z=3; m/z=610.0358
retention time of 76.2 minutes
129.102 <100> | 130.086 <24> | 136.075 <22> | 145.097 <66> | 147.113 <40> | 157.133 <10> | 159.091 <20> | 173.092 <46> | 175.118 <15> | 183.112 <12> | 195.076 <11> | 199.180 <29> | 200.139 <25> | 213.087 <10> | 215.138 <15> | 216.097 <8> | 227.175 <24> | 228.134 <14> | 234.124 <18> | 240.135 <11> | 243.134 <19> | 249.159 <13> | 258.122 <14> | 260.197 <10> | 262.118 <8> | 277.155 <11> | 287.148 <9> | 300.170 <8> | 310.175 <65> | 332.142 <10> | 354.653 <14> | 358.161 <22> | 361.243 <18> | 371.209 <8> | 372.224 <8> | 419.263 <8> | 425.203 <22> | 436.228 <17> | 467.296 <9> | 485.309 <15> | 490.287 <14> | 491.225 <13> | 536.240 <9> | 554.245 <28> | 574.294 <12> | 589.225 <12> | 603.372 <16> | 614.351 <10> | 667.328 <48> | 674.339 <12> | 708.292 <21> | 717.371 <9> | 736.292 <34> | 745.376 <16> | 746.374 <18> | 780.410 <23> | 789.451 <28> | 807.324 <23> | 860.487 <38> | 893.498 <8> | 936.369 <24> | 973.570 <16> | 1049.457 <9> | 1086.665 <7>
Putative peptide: TAAKIEKLLAWLETLK
How sure: very strong, 99%
PTMs: none
Monoisotopic mass: 1827.0870 Da
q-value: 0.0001
Protein's organism: Escherichia coli
Stretches of unproven order: T1-A2, A3-K4
What each peak is:
| m/z | ion |
|---|---|
| 129.10 | y1-H2O+ |
| 130.09 | y1-NH3+ |
| 145.10 | a2+ |
| 147.11 | y1+ |
| 159.09 | immonium W |
| 173.09 | b2+ |
| 260.20 | y2+ |
| 361.24 | y3+ |
| 371.21 | internal LAW |
| 372.22 | b4+ |
| 419.26 | b8-H2O++ |
| 467.30 | b5-H2O+ |
| 485.31 | b5+ |
| 490.29 | y4+ |
| 603.37 | y5+ |
| 614.35 | b6+ |
| 789.45 | y6+ |
| 860.49 | y7+ |
| 973.57 | y8+ |
| 1086.67 | y9+ |

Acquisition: The sample was prepared from Escherichia coli. Digestion enzyme: trypsin. The measurements used Q Exactive as the mass spectrometer and HCD for fragmentation.